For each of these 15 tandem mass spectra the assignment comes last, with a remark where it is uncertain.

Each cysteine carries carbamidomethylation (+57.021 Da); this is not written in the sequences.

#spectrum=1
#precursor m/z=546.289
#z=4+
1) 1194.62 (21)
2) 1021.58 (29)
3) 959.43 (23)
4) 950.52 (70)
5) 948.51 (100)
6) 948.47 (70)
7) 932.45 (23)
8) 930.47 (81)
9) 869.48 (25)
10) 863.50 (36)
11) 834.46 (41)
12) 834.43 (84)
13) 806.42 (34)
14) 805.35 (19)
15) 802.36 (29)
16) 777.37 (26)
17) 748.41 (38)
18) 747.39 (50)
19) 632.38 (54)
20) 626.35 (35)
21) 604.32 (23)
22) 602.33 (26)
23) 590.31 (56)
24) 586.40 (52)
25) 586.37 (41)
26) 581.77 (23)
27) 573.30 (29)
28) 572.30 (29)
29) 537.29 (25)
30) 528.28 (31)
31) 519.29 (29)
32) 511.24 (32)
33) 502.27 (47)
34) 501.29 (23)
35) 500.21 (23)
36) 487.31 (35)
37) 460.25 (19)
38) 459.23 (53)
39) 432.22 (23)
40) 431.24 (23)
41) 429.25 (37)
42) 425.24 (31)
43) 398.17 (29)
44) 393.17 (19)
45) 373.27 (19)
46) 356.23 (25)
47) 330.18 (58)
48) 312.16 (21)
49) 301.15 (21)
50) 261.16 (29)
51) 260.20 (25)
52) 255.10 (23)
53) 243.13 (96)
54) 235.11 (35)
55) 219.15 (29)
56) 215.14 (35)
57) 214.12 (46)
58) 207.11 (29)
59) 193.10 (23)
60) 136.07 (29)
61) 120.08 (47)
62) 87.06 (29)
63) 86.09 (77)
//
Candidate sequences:
  NVSDYTPLSLAASGGYVNIIK 90%
Chemical formula: C98H156N24O32
Matched intensity: 20%
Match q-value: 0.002
Neutral mass: 2181.127 Da
Marked peaks: y2+ +IK at 260.20, y3+ +I at 373.27, y5+ +VN at 586.40, y8+ +GGY at 863.50, y9+ +S at 950.52, y10+ +A at 1021.58, b2+ +NV at 214.12, b3+ +S at 301.15, b4-H2O+ at 398.17, b9-H2O+ at 959.43, a1+ at 87.06, Imm-L/I at 86.09

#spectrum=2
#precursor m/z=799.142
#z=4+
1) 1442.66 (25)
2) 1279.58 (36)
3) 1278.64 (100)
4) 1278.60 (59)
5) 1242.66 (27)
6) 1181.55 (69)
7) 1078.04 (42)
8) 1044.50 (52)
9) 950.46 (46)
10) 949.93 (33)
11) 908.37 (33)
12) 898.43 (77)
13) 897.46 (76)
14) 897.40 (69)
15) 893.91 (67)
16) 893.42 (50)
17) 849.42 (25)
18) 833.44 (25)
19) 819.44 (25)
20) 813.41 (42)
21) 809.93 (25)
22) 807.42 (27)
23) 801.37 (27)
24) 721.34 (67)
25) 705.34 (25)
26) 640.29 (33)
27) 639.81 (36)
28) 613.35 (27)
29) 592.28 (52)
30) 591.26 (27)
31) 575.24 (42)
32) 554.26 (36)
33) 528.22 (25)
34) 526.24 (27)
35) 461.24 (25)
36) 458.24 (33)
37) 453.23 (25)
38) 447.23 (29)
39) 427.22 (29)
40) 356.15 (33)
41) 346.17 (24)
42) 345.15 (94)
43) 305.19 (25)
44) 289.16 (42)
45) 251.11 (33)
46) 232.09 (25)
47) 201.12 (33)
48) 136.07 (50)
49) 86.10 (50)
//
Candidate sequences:
  YSLSTSNSSIAALLCALYPHFPAHSTDNR 90%
Chemical formula: C140H213N39O45S
Matched intensity: 40%
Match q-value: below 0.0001
Neutral mass: 3192.539 Da
Marked peaks: y2+ +NR at 289.16, y5+ +STD at 592.28, y8+ +PAH at 897.40, y9+ +F at 1044.50, y10+ +H at 1181.55, y11+ +P at 1278.60, y11++ at 639.81, y12++ +Y at 721.34, y14++ +AL at 813.41, y15++ +C at 893.42, b2+ +YS at 251.11, y5-NH3+ at 575.24, b3-H2O+ at 346.17, b13-NH3+ at 1278.64, internal HFPA at 453.23, Imm-L/I at 86.10

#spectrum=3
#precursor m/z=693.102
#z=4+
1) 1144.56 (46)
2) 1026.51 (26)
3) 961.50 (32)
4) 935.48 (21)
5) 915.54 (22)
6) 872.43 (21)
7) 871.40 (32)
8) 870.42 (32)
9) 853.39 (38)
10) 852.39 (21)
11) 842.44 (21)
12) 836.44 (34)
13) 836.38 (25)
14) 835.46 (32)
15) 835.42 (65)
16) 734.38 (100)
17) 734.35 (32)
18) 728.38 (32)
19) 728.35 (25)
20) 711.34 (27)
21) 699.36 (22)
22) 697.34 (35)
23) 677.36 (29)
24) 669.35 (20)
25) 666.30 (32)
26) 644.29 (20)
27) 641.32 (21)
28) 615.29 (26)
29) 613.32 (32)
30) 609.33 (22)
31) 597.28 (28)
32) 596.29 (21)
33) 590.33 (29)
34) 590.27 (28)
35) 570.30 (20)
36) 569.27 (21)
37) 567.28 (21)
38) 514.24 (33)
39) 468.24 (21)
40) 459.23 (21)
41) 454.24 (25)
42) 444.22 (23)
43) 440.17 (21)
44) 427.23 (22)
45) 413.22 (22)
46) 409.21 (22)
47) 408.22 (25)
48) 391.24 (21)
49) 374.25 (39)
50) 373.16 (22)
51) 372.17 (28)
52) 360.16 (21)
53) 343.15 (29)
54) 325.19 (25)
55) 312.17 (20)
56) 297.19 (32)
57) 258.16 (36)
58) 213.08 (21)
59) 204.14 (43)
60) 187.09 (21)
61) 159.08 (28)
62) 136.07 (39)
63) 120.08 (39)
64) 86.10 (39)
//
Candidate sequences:
  VWGVGNEAGVGPGLGEWAVVTGSTDGIGK 90%
Chemical formula: C123H189N33O40
Matched intensity: 35%
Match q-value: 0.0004
Neutral mass: 2768.379 Da
Marked peaks: y2+ +GK at 204.14, y4+ +GI at 374.25, y6+ +TD at 590.33, y7+ +S at 677.36, y8+ +G at 734.38, y9+ +T at 835.42, b6+ at 613.32, b9+ +EAG at 870.42, b11+ +VG at 1026.51, y9-H2O++ at 409.21, y10-NH3++ at 459.23, b6-NH3+ at 596.29, b9-H2O+ at 852.39, b9-NH3+ at 853.39, a2+ at 258.16, internal GPGL at 325.19, internal GEW at 373.16, Imm-L/I at 86.10

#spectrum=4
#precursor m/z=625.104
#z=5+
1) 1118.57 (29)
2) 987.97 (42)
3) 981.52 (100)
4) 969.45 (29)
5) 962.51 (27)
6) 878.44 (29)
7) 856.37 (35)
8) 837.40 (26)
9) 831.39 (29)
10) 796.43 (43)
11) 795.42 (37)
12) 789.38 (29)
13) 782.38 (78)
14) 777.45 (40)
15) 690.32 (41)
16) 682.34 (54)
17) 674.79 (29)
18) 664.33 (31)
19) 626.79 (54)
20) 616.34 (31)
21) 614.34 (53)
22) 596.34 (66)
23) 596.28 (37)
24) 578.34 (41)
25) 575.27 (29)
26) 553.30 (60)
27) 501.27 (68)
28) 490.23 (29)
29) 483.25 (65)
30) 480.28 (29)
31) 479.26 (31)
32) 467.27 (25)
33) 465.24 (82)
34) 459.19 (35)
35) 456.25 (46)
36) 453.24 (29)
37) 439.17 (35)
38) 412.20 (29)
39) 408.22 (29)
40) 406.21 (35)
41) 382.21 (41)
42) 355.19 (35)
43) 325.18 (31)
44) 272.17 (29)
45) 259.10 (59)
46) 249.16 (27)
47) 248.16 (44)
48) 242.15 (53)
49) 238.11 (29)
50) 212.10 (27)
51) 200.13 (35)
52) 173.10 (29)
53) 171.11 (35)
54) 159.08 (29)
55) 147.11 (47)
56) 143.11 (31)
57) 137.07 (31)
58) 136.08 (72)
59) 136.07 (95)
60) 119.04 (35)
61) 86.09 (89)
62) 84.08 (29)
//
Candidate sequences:
  VATTAGLYGSNLMEHTEIDHWLEFSATK 90%
Chemical formula: C139H209N35O45S
Matched intensity: 42%
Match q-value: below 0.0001
Neutral mass: 3120.484 Da
Marked peaks: y1+ +K at 147.11, y2+ +T at 248.16, y5+ +FSA at 553.30, y6+ +E at 682.34, y7+ +L at 795.42, y8+ +W at 981.52, y9+ +H at 1118.57, y20+++ at 782.38, b2+ +VA at 171.11, b3+ +T at 272.17, b6+ +TAG at 501.27, b7+ +L at 614.34, y6-H2O+ at 664.33, b4-H2O+ at 355.19, b6-H2O+ at 483.25, b7-H2O+ at 596.34, internal AGL at 242.15, internal DHW at 439.17, Imm-L/I at 86.09, Imm-Y at 136.08

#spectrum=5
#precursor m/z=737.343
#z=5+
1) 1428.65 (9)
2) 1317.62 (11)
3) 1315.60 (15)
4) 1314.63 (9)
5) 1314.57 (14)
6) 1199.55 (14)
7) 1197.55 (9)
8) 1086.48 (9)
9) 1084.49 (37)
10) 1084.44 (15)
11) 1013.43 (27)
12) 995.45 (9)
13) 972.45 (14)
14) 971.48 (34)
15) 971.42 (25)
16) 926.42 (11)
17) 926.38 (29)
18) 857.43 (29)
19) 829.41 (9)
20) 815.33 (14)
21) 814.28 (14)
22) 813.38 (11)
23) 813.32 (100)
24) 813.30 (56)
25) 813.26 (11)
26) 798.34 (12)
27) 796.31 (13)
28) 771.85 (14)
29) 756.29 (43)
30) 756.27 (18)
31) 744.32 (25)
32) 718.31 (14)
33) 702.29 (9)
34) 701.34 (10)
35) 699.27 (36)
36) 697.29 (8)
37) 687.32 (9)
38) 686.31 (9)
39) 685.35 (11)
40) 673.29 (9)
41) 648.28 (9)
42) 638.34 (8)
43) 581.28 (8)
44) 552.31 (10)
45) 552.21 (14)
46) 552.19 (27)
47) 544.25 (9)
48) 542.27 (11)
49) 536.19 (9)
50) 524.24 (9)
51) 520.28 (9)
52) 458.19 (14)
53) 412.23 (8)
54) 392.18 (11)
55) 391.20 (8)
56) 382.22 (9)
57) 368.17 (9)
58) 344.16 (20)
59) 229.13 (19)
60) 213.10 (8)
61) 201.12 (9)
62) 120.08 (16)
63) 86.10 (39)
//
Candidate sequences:
  GVTEHYGINIDDIDLISANMENALASIGGFCCGR 90%
Chemical formula: C155H244N44O54S3
Matched intensity: 33%
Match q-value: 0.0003
Neutral mass: 3681.679 Da
Marked peaks: y4+ at 552.21, y5+ +F at 699.27, y6+ +G at 756.29, y7+ +G at 813.32, y8+ +I at 926.38, y9+ +S at 1013.43, y11+ +LA at 1197.55, b5+ at 524.24, b6++ +Y at 344.16, b7+ +G at 744.32, b11+ at 1199.55, b14++ +DID at 771.85, Imm-F at 120.08

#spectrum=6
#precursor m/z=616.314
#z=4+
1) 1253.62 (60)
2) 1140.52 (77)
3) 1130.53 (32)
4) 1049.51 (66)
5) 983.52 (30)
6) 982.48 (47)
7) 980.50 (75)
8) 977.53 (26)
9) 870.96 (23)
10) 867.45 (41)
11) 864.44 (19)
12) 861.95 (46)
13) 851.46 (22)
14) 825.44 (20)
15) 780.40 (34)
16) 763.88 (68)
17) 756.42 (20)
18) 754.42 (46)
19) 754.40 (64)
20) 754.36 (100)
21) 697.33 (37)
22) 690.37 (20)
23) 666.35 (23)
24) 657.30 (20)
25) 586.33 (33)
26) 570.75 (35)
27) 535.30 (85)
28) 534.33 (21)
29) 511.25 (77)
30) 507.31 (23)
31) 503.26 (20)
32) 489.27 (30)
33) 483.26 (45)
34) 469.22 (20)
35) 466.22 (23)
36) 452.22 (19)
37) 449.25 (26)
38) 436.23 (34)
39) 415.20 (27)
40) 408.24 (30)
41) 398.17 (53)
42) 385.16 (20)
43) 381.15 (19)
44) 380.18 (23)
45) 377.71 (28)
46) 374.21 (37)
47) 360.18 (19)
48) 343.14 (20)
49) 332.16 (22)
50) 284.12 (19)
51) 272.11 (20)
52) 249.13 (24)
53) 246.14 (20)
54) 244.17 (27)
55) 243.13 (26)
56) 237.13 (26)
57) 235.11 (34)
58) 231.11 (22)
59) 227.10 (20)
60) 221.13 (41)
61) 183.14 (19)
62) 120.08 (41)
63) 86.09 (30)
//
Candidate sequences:
  LALVHDMAECIVGDIAPADNIPK 90%
Chemical formula: C107H176N28O34S2
Matched intensity: 25%
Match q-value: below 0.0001
Neutral mass: 2461.227 Da
Marked peaks: y2+ +PK at 244.17, y5+ +DNI at 586.33, y7+ +PA at 754.42, y7++ at 377.71, y8+ +A at 825.44, b5+ at 534.33, b7+ +DM at 780.40, b9+ +AE at 980.50, b10+ +C at 1140.52, b10++ at 570.75, b11+ +I at 1253.62, internal PAD at 284.12, internal PADNI at 511.25

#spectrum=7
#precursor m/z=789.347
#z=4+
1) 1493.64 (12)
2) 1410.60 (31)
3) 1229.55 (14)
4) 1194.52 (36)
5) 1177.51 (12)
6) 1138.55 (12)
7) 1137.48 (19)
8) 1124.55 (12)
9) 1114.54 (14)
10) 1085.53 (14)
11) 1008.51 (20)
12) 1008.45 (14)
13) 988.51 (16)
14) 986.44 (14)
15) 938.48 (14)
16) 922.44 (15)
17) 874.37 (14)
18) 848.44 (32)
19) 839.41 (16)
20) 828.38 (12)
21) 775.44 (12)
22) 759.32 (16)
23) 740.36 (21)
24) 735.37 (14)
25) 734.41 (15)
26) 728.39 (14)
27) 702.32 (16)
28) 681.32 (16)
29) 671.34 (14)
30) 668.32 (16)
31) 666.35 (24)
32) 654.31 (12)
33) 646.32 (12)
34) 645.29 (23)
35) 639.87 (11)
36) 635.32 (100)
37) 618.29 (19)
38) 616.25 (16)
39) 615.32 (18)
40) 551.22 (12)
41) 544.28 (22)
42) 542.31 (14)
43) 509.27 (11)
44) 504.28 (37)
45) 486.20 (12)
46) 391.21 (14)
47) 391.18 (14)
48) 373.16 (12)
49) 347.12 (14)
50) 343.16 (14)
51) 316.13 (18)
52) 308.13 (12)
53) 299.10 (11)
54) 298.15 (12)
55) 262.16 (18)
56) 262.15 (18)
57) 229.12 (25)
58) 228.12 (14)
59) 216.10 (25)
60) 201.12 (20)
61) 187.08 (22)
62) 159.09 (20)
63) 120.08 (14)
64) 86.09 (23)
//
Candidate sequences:
  WCQGINNLQDVWETSEGECNVMLESR 90%
Chemical formula: C131H200N38O47S3
Matched intensity: 39%
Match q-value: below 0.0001
Neutral mass: 3153.359 Da
Marked peaks: y4+ at 504.28, y5+ +M at 635.32, y7+ +NV at 848.44, y8+ +C at 1008.45, y9+ +E at 1137.48, y10+ +G at 1194.52, y12+ +SE at 1410.60, b2+ +WC at 347.12, b5+ +QGI at 645.29, b6+ +N at 759.32, b8+ +NL at 986.44, b10+ +QD at 1229.55, y5-NH3+ at 618.29, y10-NH3+ at 1177.51, y13-H2O+ at 1493.64, internal QDV at 343.16, Imm-L/I at 86.09, Imm-W at 159.09

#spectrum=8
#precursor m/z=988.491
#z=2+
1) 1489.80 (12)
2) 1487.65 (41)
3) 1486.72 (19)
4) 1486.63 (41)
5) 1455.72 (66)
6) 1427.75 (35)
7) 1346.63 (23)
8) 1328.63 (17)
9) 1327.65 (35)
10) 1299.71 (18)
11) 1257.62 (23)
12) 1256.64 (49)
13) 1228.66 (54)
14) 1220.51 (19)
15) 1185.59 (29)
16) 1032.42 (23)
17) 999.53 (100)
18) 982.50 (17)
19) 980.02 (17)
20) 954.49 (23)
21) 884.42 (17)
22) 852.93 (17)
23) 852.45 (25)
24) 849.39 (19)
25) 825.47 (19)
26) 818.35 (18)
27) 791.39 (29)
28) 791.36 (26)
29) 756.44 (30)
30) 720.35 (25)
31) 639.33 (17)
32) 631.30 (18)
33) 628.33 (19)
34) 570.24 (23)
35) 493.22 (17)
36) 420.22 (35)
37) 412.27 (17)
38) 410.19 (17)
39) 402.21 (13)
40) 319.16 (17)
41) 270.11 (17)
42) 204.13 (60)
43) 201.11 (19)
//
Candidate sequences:
  RSALQSINEWAAQTTDGK 90%
Chemical formula: C83H134N26O30
Matched intensity: 43%
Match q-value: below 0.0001
Neutral mass: 1974.967 Da
Marked peaks: y2+ +GK at 204.13, y3+ +D at 319.16, y7+ at 720.35, y8+ +A at 791.39, b7+ at 756.44, b9+ +NE at 999.53, b10+ +W at 1185.59, b11+ +A at 1256.64, b12+ +A at 1327.65, b13+ +Q at 1455.72, y6-H2O+ at 631.30, b9-NH3+ at 982.50, a13+ at 1427.75

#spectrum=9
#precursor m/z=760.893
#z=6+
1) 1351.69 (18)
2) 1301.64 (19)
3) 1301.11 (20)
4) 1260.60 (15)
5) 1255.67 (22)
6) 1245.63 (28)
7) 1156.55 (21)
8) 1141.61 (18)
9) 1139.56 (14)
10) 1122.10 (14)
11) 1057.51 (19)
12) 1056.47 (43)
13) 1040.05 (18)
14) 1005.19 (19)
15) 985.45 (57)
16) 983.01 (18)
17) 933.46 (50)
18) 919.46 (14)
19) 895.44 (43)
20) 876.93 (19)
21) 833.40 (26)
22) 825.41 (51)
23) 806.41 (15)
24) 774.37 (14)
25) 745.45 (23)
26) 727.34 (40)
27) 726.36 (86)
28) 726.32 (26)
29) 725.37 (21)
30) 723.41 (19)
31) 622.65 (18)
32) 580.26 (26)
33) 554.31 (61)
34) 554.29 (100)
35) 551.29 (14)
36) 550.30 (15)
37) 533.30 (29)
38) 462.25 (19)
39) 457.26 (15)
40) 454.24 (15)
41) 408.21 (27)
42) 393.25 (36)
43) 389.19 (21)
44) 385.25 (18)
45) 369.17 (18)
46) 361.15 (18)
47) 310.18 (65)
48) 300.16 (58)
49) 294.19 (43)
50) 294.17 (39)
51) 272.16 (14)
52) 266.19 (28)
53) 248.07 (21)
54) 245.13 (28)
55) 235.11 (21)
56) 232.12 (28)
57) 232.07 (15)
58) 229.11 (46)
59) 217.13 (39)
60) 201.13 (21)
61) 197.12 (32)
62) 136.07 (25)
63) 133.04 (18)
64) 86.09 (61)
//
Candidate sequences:
  IDALSCLYVILCNHSPQVFHPHVQALVPPVVACVGDPFYK 90%
Chemical formula: C210H319N53O55S3
Matched intensity: 39%
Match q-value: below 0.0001
Neutral mass: 4559.314 Da
Marked peaks: y2+ +YK at 310.18, y4+ +PF at 554.29, y6+ +GD at 726.36, y7+ +V at 825.41, y8+ +C at 985.45, y9+ +A at 1056.47, y12+ +PVV at 1351.69, b2+ +ID at 229.11, b3+ +A at 300.16, b22++ at 1301.64, b26+++ at 1005.19, y19-NH3++ at 1040.05, a3+ at 272.16, internal VPPV at 393.25, Imm-L/I at 86.09, Imm-C(cam) at 133.04, Imm-Y at 136.07

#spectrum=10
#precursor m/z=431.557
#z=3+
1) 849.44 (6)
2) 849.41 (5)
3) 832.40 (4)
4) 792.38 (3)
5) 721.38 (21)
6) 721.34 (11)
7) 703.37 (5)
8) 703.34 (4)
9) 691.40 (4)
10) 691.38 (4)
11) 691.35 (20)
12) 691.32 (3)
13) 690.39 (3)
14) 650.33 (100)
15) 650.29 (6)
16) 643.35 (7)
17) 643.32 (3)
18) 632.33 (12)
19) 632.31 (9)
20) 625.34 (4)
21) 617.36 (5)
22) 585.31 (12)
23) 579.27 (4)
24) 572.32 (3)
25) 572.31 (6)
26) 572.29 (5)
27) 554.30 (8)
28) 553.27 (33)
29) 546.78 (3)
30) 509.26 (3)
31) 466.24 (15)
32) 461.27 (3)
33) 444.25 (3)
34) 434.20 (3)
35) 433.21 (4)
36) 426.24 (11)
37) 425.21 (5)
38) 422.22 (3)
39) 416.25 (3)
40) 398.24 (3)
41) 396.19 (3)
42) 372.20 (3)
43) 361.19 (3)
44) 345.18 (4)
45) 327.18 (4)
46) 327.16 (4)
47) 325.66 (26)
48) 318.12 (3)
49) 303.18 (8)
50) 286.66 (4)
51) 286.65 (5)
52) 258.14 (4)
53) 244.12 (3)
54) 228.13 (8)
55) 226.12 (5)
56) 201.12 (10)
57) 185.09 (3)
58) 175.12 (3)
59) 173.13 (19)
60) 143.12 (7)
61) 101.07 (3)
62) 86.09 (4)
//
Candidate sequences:
  SLGSVQAPSYGAR 90%
Chemical formula: C55H89N17O19
Matched intensity: 65%
Neutral mass: 1291.649 Da
Marked peaks: y1+ +R at 175.12, y3+ +GA at 303.18, y4+ +Y at 466.24, y5+ +S at 553.27, y6+ +P at 650.33, y6++ at 325.66, y7+ +A at 721.38, y7++ at 361.19, y8+ +Q at 849.41, y8++ at 425.21, y11++ +GSV at 546.78, b2+ +SL at 201.12, b3+ +G at 258.14, b4+ +S at 345.18, b5+ +V at 444.25, b6+ +Q at 572.31, b7+ +A at 643.35, y6-H2O+ at 632.31, y7-H2O+ at 703.34, y8-NH3+ at 832.40, y10-H2O++ at 509.26, b4-H2O+ at 327.16, b5-H2O+ at 426.24, b6-H2O+ at 554.30, b7-H2O+ at 625.34, a2+ at 173.13, a5+ at 416.25, Imm-L/I at 86.09

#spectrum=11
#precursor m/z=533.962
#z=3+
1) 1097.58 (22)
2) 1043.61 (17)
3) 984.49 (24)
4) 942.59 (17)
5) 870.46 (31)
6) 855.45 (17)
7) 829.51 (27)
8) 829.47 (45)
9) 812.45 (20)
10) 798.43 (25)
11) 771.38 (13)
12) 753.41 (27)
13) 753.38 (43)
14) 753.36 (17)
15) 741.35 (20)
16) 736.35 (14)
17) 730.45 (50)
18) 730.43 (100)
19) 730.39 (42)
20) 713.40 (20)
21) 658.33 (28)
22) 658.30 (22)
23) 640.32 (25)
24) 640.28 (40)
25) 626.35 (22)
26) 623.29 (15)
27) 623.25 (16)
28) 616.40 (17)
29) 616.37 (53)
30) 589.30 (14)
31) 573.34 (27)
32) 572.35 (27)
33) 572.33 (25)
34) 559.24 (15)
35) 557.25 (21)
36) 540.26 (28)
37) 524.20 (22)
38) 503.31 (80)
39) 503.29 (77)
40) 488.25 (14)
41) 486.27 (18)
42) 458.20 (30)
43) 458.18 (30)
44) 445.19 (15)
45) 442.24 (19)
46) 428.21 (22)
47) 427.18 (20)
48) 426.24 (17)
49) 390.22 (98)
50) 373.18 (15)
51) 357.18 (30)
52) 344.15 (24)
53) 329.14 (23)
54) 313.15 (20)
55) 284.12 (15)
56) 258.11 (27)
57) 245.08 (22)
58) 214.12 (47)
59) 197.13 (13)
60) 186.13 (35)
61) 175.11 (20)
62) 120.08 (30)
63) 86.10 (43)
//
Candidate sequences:
  QEAKAVVEETRALR 55%
Neutral mass: 1598.864 Da
Marked peaks: y5+ at 616.40, y10++ at 572.33, b2+ +QE at 258.11, b3+ +A at 329.14, b8+ at 855.45, b9+ +E at 984.49, b13++ at 713.40, Imm-L/I at 86.10

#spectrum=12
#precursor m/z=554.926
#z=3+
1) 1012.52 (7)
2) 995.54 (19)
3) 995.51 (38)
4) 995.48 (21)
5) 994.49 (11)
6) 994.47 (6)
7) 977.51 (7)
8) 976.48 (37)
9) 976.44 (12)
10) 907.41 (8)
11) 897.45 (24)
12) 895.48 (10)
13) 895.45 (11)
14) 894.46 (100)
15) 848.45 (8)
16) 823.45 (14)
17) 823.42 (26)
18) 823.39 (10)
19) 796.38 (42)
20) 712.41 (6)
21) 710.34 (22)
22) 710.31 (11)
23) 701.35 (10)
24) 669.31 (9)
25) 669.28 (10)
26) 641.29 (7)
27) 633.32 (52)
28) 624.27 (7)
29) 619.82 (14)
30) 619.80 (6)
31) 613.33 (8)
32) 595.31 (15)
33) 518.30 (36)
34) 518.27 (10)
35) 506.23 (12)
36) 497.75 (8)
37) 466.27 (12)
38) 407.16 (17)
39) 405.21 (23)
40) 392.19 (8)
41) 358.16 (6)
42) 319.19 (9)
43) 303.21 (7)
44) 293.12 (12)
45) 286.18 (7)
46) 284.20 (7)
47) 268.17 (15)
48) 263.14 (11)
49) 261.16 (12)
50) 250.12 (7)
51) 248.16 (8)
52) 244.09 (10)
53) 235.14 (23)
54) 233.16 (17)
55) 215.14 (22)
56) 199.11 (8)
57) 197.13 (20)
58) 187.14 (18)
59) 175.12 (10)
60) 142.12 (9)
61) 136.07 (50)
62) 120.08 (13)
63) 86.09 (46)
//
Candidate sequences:
  VYENYPTYDLTER 99%
Chemical formula: C75H107N17O26
Matched intensity: 40%
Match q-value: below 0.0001
Neutral mass: 1661.756 Da
Marked peaks: y1+ +R at 175.12, y3+ +TE at 405.21, y4+ +L at 518.30, y5+ +D at 633.32, y6+ +Y at 796.38, y7+ +T at 897.45, y8+ +P at 994.49, y8++ at 497.75, b2+ +VY at 263.14, b3+ +E at 392.19, b4+ +N at 506.23, b5+ +Y at 669.28, y8-H2O+ at 976.48, a2+ at 235.14, internal YEN at 407.16, Imm-L/I at 86.09, Imm-Y at 136.07

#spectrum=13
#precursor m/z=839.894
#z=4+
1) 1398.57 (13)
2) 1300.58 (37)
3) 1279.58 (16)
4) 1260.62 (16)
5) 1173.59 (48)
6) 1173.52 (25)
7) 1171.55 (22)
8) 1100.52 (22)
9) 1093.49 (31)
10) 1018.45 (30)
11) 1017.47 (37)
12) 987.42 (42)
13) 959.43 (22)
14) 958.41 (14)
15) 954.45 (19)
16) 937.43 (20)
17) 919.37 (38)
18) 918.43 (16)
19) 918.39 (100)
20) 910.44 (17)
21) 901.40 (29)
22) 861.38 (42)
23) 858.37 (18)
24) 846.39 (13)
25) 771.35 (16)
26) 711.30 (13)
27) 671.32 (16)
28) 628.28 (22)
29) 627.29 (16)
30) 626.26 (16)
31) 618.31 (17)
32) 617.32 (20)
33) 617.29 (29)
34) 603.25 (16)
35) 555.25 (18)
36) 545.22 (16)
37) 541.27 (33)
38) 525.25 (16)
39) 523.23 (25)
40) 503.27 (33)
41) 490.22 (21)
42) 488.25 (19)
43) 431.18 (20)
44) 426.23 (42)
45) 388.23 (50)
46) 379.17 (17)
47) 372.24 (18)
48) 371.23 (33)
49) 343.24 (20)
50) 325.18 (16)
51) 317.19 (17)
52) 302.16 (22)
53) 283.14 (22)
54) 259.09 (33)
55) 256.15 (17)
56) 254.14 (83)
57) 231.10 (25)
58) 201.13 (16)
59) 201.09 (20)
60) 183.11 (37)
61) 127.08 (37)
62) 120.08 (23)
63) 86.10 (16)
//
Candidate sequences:
  VTAVPVSAADSTEELAEVEEGVGVVGEDNDAAAR 60%
Neutral mass: 3355.547 Da
Marked peaks: y4+ at 388.23, y5+ +D at 503.27, y6+ +N at 617.29, y8+ +ED at 861.38, y9+ +G at 918.39, y10+ +V at 1017.47, b2+ +VT at 201.13, b4+ +AV at 371.23, y23-NH3++ at 1171.55, b2-H2O+ at 183.11, b3-H2O+ at 254.14, a4+ at 343.24, Imm-L/I at 86.10

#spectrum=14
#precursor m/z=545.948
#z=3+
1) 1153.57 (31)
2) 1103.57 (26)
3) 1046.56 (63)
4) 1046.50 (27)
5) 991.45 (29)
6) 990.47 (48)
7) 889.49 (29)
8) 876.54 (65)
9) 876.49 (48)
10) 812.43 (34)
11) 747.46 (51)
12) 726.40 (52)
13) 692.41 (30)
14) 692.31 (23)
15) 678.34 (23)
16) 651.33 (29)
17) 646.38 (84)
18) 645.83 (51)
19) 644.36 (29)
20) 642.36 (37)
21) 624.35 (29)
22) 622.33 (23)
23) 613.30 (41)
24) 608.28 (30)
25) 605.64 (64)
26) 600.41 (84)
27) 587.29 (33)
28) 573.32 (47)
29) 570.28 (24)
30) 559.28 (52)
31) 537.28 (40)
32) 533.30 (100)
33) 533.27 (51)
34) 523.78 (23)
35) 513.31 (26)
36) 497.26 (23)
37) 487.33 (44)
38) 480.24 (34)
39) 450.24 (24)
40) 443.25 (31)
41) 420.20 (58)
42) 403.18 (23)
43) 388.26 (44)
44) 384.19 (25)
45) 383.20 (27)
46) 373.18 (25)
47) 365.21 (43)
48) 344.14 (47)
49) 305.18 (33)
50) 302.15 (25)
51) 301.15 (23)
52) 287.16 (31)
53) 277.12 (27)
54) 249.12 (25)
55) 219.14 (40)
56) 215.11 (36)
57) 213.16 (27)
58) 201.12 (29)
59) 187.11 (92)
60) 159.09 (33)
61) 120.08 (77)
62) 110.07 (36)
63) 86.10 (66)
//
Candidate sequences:
  VFVHYTGWLLDGTK 99%
Chemical formula: C79H114N18O20
Matched intensity: 28%
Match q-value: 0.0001
Neutral mass: 1634.822 Da
Marked peaks: y3+ +GTK at 305.18, y4+ +D at 420.20, y5+ +L at 533.30, y6+ +L at 646.38, y8+ +GW at 889.49, y10+ +YT at 1153.57, y11++ +H at 645.83, b8+ at 990.47, b9+ +L at 1103.57, y4-NH3+ at 403.18, Imm-L/I at 86.10, Imm-H at 110.07, Imm-F at 120.08, Imm-W at 159.09

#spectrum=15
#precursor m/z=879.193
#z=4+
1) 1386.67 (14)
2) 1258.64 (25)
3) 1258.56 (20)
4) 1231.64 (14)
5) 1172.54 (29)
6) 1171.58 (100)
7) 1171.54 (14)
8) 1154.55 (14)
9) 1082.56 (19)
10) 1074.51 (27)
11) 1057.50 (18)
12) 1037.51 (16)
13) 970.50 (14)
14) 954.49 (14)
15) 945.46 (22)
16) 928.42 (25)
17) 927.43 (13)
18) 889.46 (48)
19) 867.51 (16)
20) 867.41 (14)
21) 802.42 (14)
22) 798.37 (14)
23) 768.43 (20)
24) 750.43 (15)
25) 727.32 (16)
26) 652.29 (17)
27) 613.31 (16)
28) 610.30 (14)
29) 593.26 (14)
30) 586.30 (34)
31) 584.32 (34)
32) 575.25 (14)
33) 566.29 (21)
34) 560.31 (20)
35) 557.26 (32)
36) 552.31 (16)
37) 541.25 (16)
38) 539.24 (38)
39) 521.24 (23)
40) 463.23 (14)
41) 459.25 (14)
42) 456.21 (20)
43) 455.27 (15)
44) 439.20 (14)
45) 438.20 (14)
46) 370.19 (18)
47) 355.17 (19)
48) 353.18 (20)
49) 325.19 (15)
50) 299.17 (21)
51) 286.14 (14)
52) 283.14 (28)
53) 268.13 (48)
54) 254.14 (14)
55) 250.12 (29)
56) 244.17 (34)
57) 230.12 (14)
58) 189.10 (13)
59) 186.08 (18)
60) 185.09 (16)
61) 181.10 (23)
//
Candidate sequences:
  STPSTSTTPTATQPTSLGQLAVQSPGQSNQTTNPK 60%
Neutral mass: 3512.743 Da
Marked peaks: y2+ +PK at 244.17, y4+ +TN at 459.25, y5+ +T at 560.31, y7+ +NQ at 802.42, y10+ +GQS at 1074.51, y11+ +P at 1171.58, y11++ at 586.30, y13+ +QS at 1386.67, b3+ +STP at 286.14, y10-NH3+ at 1057.50, y11-NH3+ at 1154.55, b3-H2O+ at 268.13, b5-H2O+ at 456.21, internal LGQ at 299.17

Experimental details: Sample organism: Homo sapiens. Digestion of the proteins employed trypsin. Instrument of acquisition: TripleTOF 5600.